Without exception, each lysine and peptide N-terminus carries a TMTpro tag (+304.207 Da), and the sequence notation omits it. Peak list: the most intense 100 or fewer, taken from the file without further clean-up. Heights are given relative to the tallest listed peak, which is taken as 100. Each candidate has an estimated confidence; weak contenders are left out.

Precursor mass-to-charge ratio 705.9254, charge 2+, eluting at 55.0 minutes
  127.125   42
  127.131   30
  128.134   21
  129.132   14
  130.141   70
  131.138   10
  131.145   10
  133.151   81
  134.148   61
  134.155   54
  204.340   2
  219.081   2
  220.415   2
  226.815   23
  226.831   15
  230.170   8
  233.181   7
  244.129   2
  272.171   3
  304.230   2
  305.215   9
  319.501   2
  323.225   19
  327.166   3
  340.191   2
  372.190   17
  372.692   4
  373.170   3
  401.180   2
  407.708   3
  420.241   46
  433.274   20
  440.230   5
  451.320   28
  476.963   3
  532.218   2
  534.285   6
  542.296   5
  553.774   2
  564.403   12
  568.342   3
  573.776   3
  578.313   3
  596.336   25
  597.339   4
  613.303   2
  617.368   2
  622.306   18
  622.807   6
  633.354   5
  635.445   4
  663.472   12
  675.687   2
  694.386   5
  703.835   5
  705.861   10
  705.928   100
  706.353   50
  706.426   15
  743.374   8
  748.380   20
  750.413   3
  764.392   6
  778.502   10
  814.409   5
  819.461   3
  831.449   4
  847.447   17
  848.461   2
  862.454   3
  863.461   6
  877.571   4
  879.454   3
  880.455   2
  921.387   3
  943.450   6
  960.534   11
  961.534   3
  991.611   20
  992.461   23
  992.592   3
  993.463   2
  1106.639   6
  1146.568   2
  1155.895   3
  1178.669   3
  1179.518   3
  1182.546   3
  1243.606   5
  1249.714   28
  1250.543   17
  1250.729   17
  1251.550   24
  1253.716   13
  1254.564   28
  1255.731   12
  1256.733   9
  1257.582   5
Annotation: 451.32 = y1, 564.40 = y2, 663.47 = y3, 778.50 = y4, 877.57 = y5, 991.61 = y6, 420.24 = b1, 534.29 = b2, 633.35 = b3, 748.38 = b4, 847.45 = b5, 960.53 = b6, 705.93 = precursor²⁺, 305.22 = tag ion, 127.13 = reporter, 127.13 = reporter, 128.13 = reporter, 129.13 = reporter, 130.14 = reporter, 131.14 = reporter, 131.15 = reporter, 133.15 = reporter, 134.15 = reporter, 134.16 = reporter, 706.43 = precursor²⁺+i, 961.53 = b6+i
Possible identities:
- N[Deamidated]NVDVIK (prob. 0.99)
Mods: deamidation on N1 | Mass error: -0.9 ppm | Bond coverage: 6 of 6

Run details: Proteins were digested with trypsin. Acquisition was done on Orbitrap Fusion Lumos.